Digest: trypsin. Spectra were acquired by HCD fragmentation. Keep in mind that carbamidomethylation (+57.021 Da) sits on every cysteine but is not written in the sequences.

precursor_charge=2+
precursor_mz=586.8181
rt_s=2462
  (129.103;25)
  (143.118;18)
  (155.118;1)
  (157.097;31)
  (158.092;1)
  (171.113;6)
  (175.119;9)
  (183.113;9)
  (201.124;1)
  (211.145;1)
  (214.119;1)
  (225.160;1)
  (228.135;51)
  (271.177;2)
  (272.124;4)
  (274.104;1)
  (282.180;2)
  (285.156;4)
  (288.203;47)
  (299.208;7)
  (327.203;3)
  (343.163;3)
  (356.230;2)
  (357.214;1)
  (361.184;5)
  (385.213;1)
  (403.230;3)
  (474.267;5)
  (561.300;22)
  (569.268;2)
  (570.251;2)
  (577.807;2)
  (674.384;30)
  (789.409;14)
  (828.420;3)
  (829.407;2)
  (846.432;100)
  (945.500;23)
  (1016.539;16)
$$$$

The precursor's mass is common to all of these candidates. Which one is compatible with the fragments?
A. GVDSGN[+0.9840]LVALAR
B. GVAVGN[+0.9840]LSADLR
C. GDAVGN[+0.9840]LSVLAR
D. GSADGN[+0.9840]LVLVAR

Result: B, GVAVGN[+0.9840]LSADLR.

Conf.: very strong
Peak identities:
| m/z | ion |
|---|---|
| 175.119 | y1 |
| 288.203 | y2 |
| 403.230 | y3 |
| 474.267 | y4 |
| 561.300 | y5 |
| 674.384 | y6 |
| 789.409 | y7 |
| 846.432 | y8 |
| 945.500 | y9 |
| 1016.539 | y10 |
| 157.097 | b2 |
| 228.135 | b3 |
| 327.203 | b4 |
| 158.092 | y1-NH3 |
| 271.177 | y2-NH3 |
| 828.420 | y8-H2O |
| 829.407 | y8-NH3 |
| 129.103 | a2 |
| 299.208 | a4 |
| 577.807 | p-H2O++ |
| 143.118 | int. VA-CO |
| 171.113 | int. VA |
| 183.113 | int. LS-H2O |
| 201.124 | int. LS |
| 272.124 | int. VGN[+0.9840] |
| 274.104 | int. SAD |
| 343.163 | int. AVGN[+0.9840] |